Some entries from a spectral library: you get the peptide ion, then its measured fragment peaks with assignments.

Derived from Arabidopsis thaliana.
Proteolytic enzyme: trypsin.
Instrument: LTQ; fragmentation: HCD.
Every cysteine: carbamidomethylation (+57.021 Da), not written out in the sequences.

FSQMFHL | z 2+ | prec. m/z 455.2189
101.0709 7 imm(Q)
110.0713 16 imm(H)
120.0807 100 imm(F)
129.1017 5
130.0649 3
132.1015 7 y1
136.0753 24
143.1176 8
147.1124 4
156.0766 3
159.0913 6
162.0908 5
171.0757 2
171.1124 8
173.1281 21
175.1185 10
183.1125 3
187.1439 3
189.0859 3
199.1799 7
201.1228 7
207.1123 15 a2
216.0971 3
217.0800 5
219.1330 4
227.1745 4
228.1337 2
233.1647 8
234.1225 4
235.1063 5 b2
244.0929 5
249.1594 4
251.1467 3
261.1229 3
269.1600 20 y2
272.1704 3
284.1960 4
285.1331 6
294.1812 5
357.1756 3
389.1801 7
390.1831 7
391.1573 2
402.2467 4
416.2269 12 y3
464.2596 4
465.2631 6
515.3295 8
530.2650 3
547.2732 4 y4
577.3444 3
578.3482 8
628.4116 7
643.3495 3
648.3851 5
650.3501 7
657.3167 2
658.3009 5 y5-NH3
685.3256 4
691.4312 4
741.4936 7
762.3595 7 y6
797.4171 5
812.5240 3
Probability: 0.99

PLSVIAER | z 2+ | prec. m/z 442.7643
102.0553 2 imm(E)
106.0500 2
110.0715 5
111.0444 3
114.0916 3
120.0808 13
129.1022 7
130.0649 3
130.0865 4
131.0702 3
133.0858 17
136.0756 8
143.1179 3
147.1127 6
155.0699 3
156.0769 2
157.1336 2
158.0926 2 y1-NH3
159.0911 4
159.1122 2 int. SV-CO
169.1333 3
173.1284 17 int. LS-CO
175.1187 20 y1
177.1125 4
183.1115 2 int. LS-H2O
183.1489 95 a2
185.1649 2
187.1082 3 int. SV
195.1229 2
197.1272 2
199.0944 3
199.1809 2
201.1233 8 int. LS
211.1438 30 b2
233.1644 3
239.0944 2
243.1230 2
263.1382 3
280.1643 6 b3-H2O
282.1800 2 int. LSV-H2O
287.1355 2 y2-NH3
298.1756 11 b3
300.1913 3 int. LSV
304.1619 2 y2
329.1498 3
351.2373 2
352.1747 3
352.6769 3
358.1695 5 y3-NH3
369.2489 2 a4
371.2282 2 int. SVIA
375.1978 10 y3
379.2329 3 b4-H2O
397.2434 2 b4
433.7574 4 precursor-H2O^2
488.2823 21 y4
548.3180 2
587.3514 13 y5
656.3727 2 y6-H2O
657.3619 2 y6-NH3
674.3821 100 y6
684.3676 2
769.4594 3 y7-H2O
787.4658 32 y7
Probability: 0.99

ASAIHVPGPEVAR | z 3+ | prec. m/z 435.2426
110.0714 32 imm(H)
113.0708 6
120.0809 100
129.1022 26
130.0860 11
131.0813 14 a2
136.0756 61
141.1020 7
143.1179 8
147.1125 18
159.0760 13 b2
162.0910 5
166.0861 8
175.1190 32 y1
183.1122 5
185.1649 7
187.1444 8
191.1176 32
199.1800 19
200.1395 8
201.1232 69
207.1129 18
209.1400 8
215.1383 8
219.1125 11
227.1745 11
229.1175 8
233.1637 6
235.1071 6
237.1361 10
244.1651 6
249.1589 12
251.1494 5
285.1333 6
286.1641 11 y5^2
322.1870 21 int. AIH
345.2247 18 y3
363.2007 9 y7^2
375.2318 5
409.2189 13 int. SAIH
421.2556 6 int. AIHV
439.2186 5
446.2739 11
466.2328 5
474.2715 8 y4
476.2812 13
480.2552 7 b5
485.7545 11
508.2860 6
529.2972 12 y10-NH3^2
540.2668 12
571.3180 6 y5
592.3110 10
628.3405 11 y6
634.3207 7
636.2999 7
639.3433 29
642.3805 10
653.3490 21
654.2957 10
721.3509 7
723.3267 7
725.3939 53 y7
824.4600 6 y8
Probability: 0.99